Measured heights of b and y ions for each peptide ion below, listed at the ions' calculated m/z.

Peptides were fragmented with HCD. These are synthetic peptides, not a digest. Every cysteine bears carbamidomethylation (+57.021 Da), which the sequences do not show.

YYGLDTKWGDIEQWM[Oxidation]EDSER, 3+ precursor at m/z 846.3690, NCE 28
BEGIN PEAKS
175.119(78) [y1]
304.162(21) [y2]
327.134(367) [b2]
384.155(327) [b3]
391.194(165) [y3]
391.653(34) [y6^2]
484.693(182) [y7^2]
497.239(26) [b4]
506.221(161) [y4]
548.722(73) [y8^2]
612.266(71) [b5]
613.243(21) [y9^2]
635.263(350) [y5]
721.335(22) [b12^2]
782.299(431) [y6]
785.365(79) [b13^2]
841.409(64) [b7]
848.849(30) [y13^2]
912.896(75) [y14^2]
963.420(206) [y15^2]
968.378(514) [y7]
1020.934(292) [y16^2]
1077.476(84) [y17^2]
1096.436(247) [y8]
1105.987(1000) [y18^2]
1187.518(140) [y19^2]
1199.537(137) [b10]
1225.479(174) [y9]
1312.621(75) [b11]
1338.563(30) [y10]
1441.663(82) [b12]
1510.611(52) [y12]
1569.722(23) [b13]
1696.691(22) [y13]
END PEAKS

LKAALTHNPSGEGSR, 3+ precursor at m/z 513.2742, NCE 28
BEGIN PEAKS
175.119(9) [y1]
242.186(136) [b2]
313.223(28) [b3]
319.172(28) [y3]
345.164(100) [y7^2]
368.229(35) [b7^2]
384.261(13) [b4]
402.186(35) [y8^2]
425.251(154) [b8^2]
448.215(8) [y4]
470.715(40) [y9^2]
473.777(12) [b9^2]
497.345(10) [b5]
505.237(54) [y5]
517.293(20) [b10^2]
521.239(96) [y10^2]
577.781(72) [y11^2]
592.269(49) [y6]
598.392(12) [b6]
610.325(10) [b12^2]
613.300(161) [y12^2]
648.818(1000) [y13^2]
689.321(334) [y7]
712.866(75) [y14^2]
735.451(22) [b7]
803.364(87) [y8]
849.494(39) [b8]
940.423(32) [y9]
1041.471(15) [y10]
END PEAKS

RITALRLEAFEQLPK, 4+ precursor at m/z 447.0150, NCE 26
BEGIN PEAKS
147.113(43) [y1]
179.128(5) [y3^2]
186.124(1) [b3^2]
243.158(10) [y4^2]
244.166(294) [y2]
270.192(10) [b2]
307.679(5) [y5^2]
318.535(8) [b8^3]
356.235(16) [b6^2]
357.250(96) [y3]
371.240(11) [b3]
381.213(27) [y6^2]
412.777(14) [b7^2]
434.251(5) [b11^3]
442.277(11) [b4]
477.298(290) [b8^2]
485.308(139) [y4]
512.817(1000) [b9^2]
586.351(508) [b10^2]
614.351(134) [y5]
615.846(3) [y10^2]
650.872(156) [b11^2]
672.388(8) [y11^2]
707.906(7) [y12^2]
714.902(77) [b12^2]
761.419(15) [y6]
771.444(6) [b13^2]
END PEAKS

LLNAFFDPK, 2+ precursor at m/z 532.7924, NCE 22
BEGIN PEAKS
147.113(11) [y1]
227.175(473) [b2]
244.166(295) [y2]
327.168(15) [y5^2]
341.218(134) [b3]
359.193(67) [y3]
412.255(93) [b4]
419.708(81) [y7^2]
476.250(51) [y8^2]
506.261(110) [y4]
559.324(46) [b5]
653.329(239) [y5]
706.392(19) [b6]
724.366(192) [y6]
821.419(122) [b7]
838.409(1000) [y7]
951.493(93) [y8]
END PEAKS

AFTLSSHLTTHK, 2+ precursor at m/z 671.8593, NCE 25
BEGIN PEAKS
147.113(357) [y1]
219.113(298) [b2]
284.172(60) [y2]
320.160(379) [b3]
385.219(166) [y3]
455.741(57) [y8^2]
486.267(194) [y4]
512.283(245) [y9^2]
520.277(39) [b5]
562.807(1000) [y10^2]
598.807(82) [b11^2]
636.341(214) [y11^2]
736.410(199) [y6]
823.442(249) [y7]
857.452(188) [b8]
910.474(770) [y8]
958.499(57) [b9]
1023.558(271) [y9]
1059.547(68) [b10]
1124.606(282) [y10]
1196.606(281) [b11]
END PEAKS

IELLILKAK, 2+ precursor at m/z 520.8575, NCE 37
BEGIN PEAKS
147.113(51) [y1]
218.150(157) [y2]
243.134(1000) [b2]
286.710(5) [y5^2]
343.252(14) [y6^2]
346.245(279) [y3]
356.218(345) [b3]
399.794(14) [y7^2]
459.329(315) [y4]
464.315(7) [y8^2]
469.302(120) [b4]
572.413(307) [y5]
582.386(26) [b5]
685.497(239) [y6]
695.470(2) [b6]
798.581(256) [y7]
894.602(2) [b8]
927.624(121) [y8]
END PEAKS

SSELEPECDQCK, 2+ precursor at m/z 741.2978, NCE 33
BEGIN PEAKS
147.113(16) [y1]
175.071(81) [b2]
304.114(327) [b3]
307.143(60) [y2]
417.198(159) [b4]
435.202(67) [y3]
468.681(143) [y7^2]
533.202(8) [y8^2]
546.241(42) [b5]
550.229(56) [y4]
643.293(2) [b6]
710.260(123) [y5]
839.302(45) [y6]
936.355(1000) [y7]
1047.394(103) [b9]
1065.398(126) [y8]
1178.482(54) [y9]
1307.524(7) [y10]
END PEAKS

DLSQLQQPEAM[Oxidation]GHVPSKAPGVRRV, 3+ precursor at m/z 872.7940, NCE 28
BEGIN PEAKS
229.118(232) [b2]
316.150(68) [b3]
342.219(26) [y6^2]
377.738(71) [y7^2]
444.209(120) [b4]
533.828(535) [y10^2]
557.293(120) [b5]
583.362(35) [y11^2]
685.352(56) [b6]
753.920(32) [y14^2]
789.438(62) [y15^2]
813.410(66) [b7]
853.960(38) [y16^2]
902.486(1000) [y17^2]
966.515(356) [y18^2]
1030.545(445) [y19^2]
1087.087(287) [y20^2]
1151.116(55) [y21^2]
1194.632(106) [y22^2]
END PEAKS

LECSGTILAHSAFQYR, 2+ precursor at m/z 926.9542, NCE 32
BEGIN PEAKS
175.119(124) [y1]
243.134(206) [b2]
338.182(105) [y2]
403.165(214) [b3]
466.241(128) [y3]
546.783(37) [y9^2]
603.325(42) [y10^2]
613.309(159) [y4]
648.266(113) [b6]
653.849(41) [y11^2]
682.359(63) [y12^2]
684.346(176) [y5]
725.875(129) [y13^2]
761.350(53) [b7]
771.378(560) [y6]
805.891(301) [y14^2]
870.412(109) [y15^2]
874.434(48) [b8]
908.437(888) [y7]
979.474(1000) [y8]
1082.530(68) [b10]
1092.558(887) [y9]
1205.643(317) [y10]
1306.690(144) [y11]
1363.712(241) [y12]
1387.667(36) [b13]
1450.744(201) [y13]
1610.774(112) [y14]
END PEAKS

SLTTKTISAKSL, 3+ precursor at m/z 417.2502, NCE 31
BEGIN PEAKS
132.102(480) [y1]
201.123(978) [b2]
219.134(904) [y2]
302.171(170) [b3]
347.229(724) [y3]
418.266(272) [y4]
424.266(587) [y8^2]
474.790(166) [y9^2]
505.298(1000) [y5]
516.308(145) [b10^2]
525.314(600) [y10^2]
618.382(385) [y6]
632.361(400) [b6]
719.430(883) [y7]
847.525(416) [y8]
END PEAKS

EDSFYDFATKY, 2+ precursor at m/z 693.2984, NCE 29
BEGIN PEAKS
182.081(228) [y1]
245.077(432) [b2]
310.176(661) [y2]
332.109(251) [b3]
411.224(431) [y3]
454.213(33) [y7^2]
479.177(63) [b4]
482.261(389) [y4]
527.748(36) [y8^2]
629.329(424) [y5]
642.241(43) [b5]
744.356(720) [y6]
757.268(35) [b6]
904.336(16) [b7]
907.420(1000) [y7]
975.373(16) [b8]
1054.488(218) [y8]
1076.421(10) [b9]
1141.520(312) [y9]
1256.547(66) [y10]
END PEAKS

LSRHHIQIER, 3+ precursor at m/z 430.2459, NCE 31
BEGIN PEAKS
175.119(342) [y1]
201.123(13) [b2]
247.645(14) [b4^2]
304.162(61) [y2]
316.175(427) [b5^2]
329.698(20) [y5^2]
357.224(260) [b3]
372.717(112) [b6^2]
398.227(282) [y6^2]
417.246(358) [y3]
436.746(129) [b7^2]
466.757(81) [y7^2]
493.288(19) [b8^2]
494.283(495) [b4]
544.807(44) [y8^2]
545.304(1000) [y4]
557.809(12) [b9^2]
588.323(436) [y9^2]
631.342(534) [b5]
658.388(498) [y5]
744.426(46) [b6]
795.447(69) [y6]
932.506(32) [y7]
END PEAKS